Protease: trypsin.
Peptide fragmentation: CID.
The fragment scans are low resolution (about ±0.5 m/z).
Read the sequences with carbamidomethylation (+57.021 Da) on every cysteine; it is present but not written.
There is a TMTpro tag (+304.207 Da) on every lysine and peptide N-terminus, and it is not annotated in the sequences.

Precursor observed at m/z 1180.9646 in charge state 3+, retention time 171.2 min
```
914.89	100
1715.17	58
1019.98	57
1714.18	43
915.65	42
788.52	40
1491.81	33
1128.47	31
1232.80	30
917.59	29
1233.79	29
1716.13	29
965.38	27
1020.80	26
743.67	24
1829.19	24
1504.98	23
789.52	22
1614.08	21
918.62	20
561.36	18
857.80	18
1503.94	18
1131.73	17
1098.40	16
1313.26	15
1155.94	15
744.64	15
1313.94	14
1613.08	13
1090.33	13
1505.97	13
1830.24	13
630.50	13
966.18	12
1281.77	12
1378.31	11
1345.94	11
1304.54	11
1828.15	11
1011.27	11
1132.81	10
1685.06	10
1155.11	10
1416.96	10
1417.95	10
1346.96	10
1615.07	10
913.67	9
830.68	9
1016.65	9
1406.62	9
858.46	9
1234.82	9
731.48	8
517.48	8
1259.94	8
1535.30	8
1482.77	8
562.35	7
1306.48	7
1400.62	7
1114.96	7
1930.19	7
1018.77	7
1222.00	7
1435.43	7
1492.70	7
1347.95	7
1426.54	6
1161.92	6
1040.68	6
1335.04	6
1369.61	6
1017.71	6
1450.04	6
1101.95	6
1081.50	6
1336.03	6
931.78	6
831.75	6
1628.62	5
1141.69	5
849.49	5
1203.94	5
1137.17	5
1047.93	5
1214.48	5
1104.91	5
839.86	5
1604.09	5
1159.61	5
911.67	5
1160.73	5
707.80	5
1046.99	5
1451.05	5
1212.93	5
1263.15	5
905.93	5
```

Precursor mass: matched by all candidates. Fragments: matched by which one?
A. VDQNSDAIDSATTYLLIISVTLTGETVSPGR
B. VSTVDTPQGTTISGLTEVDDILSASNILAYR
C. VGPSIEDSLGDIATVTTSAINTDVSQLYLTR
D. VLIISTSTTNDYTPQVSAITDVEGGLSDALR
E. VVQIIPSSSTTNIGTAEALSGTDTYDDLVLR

D: VLIISTSTTNDYTPQVSAITDVEGGLSDALR. Matched b and y fragment ions: 3 for A, 6 for B, 3 for C, 25 for D and 4 for E.

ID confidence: 99%
Ions assigned: 517.48: b2 | 561.36: y5 | 562.35: y5+i | 630.50: b3 | 731.48: y7 | 743.67: b4 | 744.64: b4+i | 788.52: y8 | 789.52: y8+i | 830.68: b5 | 831.75: b5+i | 913.67: b6-H2O | 914.89: y18(2+) | 917.59: y9 | 918.62: y9+i | 931.78: b6 | 965.38: y19(2+) | 1016.65: y10 | 1017.71: y10+i | 1018.77: b7 | 1019.98: b16(2+) | 1131.73: y11 | 1132.81: y11+i | 1232.80: y12 | 1233.79: y12+i | 1335.04: b10 | 1336.03: b10+i | 1345.94: y13 | 1346.96: y13+i | 1416.96: y14 | 1417.95: y14+i | 1450.04: b11 | 1451.05: b11+i | 1503.94: y15 | 1613.08: b12 | 1714.18: b13 | 1828.15: y18